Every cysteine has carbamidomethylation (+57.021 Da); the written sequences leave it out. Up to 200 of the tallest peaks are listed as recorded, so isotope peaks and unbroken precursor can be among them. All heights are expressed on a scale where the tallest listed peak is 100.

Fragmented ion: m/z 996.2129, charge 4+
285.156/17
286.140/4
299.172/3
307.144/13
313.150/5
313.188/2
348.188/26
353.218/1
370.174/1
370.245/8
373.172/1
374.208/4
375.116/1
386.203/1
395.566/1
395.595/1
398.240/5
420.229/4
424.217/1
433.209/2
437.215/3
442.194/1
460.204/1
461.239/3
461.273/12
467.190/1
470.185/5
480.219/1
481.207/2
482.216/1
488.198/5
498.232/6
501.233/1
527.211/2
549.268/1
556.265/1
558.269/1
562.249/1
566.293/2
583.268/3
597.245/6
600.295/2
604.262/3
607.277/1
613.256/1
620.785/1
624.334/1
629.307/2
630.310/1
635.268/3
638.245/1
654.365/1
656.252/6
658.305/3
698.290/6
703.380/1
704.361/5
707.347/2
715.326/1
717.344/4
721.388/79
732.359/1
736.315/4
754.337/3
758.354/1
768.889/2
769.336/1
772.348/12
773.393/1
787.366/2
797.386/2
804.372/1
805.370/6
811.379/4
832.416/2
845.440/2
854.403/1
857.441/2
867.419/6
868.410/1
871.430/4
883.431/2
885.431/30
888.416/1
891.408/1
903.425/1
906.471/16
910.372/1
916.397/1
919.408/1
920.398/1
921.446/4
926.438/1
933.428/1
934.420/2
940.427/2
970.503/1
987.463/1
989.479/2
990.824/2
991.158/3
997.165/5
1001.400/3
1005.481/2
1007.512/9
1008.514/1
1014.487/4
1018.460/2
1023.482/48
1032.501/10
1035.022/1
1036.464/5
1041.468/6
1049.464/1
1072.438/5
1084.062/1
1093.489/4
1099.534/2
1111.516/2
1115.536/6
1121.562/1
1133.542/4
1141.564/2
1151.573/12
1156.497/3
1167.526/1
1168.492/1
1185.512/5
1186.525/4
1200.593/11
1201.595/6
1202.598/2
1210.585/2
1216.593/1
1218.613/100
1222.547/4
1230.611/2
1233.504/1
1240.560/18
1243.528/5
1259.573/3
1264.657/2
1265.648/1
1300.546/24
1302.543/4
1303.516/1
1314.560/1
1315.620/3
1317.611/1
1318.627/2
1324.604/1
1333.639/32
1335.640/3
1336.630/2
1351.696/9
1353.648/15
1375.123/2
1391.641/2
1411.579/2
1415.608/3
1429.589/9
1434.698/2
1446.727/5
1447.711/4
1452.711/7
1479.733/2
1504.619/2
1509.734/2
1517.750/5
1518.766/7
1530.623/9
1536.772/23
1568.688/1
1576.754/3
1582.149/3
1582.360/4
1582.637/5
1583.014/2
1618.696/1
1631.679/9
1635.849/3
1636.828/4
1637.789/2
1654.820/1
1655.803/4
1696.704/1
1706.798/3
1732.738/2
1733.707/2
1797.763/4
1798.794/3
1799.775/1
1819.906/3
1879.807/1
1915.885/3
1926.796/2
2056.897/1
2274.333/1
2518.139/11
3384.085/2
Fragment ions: 285.156: b3; 286.140: internal DGL; 299.172: internal QGI; 313.150: internal PNT; 348.188: y3; 370.174: internal PNTG; 370.245: a4; 373.172: internal GISD; 374.208: internal PYI; 375.116: internal SDDG; 386.203: internal QGIS; 398.240: b4; 433.209: internal DGLF; 437.215: internal HAID; 461.239: internal PYIS; 461.273: y4; 470.185: internal TCHA; 482.216: internal CHAI; 498.232: internal PNTGQ; 583.268: b6-NH3; 600.295: b6; 624.334: y5; 698.290: b7-NH3; 703.380: y6-H2O; 704.361: y6-NH3; 715.326: b7; 721.388: y6; 754.337: b8-H2O; 772.348: b8; 832.416: y7-NH3; 857.441: a9; 867.419: b9-H2O; 868.410: b9-NH3; 885.431: b9; 906.471: y8; 1007.512: y9; 1008.514: y9 iso1; 1014.487: b10-H2O; 1032.501: b10; 1115.536: b11-H2O; 1121.562: y10; 1133.542: b11; 1200.593: y11-H2O; 1201.595: y11-H2O iso1; 1202.598: y11-H2O iso2; 1216.593: b12-H2O; 1218.613: y11; 1222.547: y22-NH3(2+); 1259.573: y23(2+); 1315.620: y12-H2O; 1318.627: b13-NH3; 1333.639: y12; 1335.640: b13; 1446.727: y13; 1517.750: y14; 1518.766: y14 iso1; 1636.828: y15-H2O; 1637.789: y15-NH3; 1654.820: y15; 1915.885: y17; 2518.139: y23
Putative peptide: VQGISDDGLFTTTEGSDTELTCHAIDPNTGQPYISNK
Estimated probability: 0.99
Molecular formula: C168H261N45O65S
Precursor error: +0.1 ppm
Intensity explained: 52%
Bond coverage: 23 of 36
Measured neutral mass: 3980.822 Da
Likely interfering peptide: ELAQQHDVDGFLVGGASLKPEFTEICK [z=3] - 307.144: y2; 420.229: y3; 549.268: y4; 707.347: b6; 797.386: y6; 921.446: b8; 1023.482: y8; 1036.464: b9; 1093.489: b10; 1151.573: y9; 1240.560: b11; 1264.657: y10; 1351.696: y11; 1353.648: b12; 1452.711: b13; 1509.734: b14; 1536.772: y14; 1635.849: y15

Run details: The sample derives from Schistosoma mansoni. Protease: trypsin.